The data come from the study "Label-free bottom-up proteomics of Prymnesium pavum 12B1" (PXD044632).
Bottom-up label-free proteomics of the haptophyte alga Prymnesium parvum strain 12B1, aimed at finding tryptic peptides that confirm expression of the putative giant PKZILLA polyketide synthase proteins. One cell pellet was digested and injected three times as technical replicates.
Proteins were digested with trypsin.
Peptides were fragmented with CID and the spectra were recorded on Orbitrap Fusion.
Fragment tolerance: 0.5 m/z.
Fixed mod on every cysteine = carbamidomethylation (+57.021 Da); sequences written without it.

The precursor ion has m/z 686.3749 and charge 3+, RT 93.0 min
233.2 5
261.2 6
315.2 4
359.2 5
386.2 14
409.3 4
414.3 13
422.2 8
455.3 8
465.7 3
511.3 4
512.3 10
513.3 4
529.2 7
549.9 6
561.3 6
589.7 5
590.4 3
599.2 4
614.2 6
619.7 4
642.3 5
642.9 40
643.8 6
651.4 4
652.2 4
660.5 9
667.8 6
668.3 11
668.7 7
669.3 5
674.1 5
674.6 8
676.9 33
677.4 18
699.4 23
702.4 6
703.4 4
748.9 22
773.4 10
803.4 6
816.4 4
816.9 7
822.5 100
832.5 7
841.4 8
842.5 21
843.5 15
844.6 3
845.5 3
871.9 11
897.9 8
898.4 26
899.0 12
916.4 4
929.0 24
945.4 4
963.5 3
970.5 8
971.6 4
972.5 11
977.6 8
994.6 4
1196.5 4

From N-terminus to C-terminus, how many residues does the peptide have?
It contains 19 residues.

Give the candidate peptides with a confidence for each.
LSNVFVIGEGNRPMVSLPK (almost certain, 99%)

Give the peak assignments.
822.5 y15++, 642.9 y12++, 929.0 y17++, 699.4 y13++, 748.9 y14++ or b14-H2O++, 386.2 y7++ or a4+, 414.3 b4+, 871.9 y16++, 972.5 y18++, 773.4 b7+, 512.3 y9-H2O++, 660.5 b6+, 674.6 y6+, 549.9 y10++, 561.3 b5+, 315.2 b3+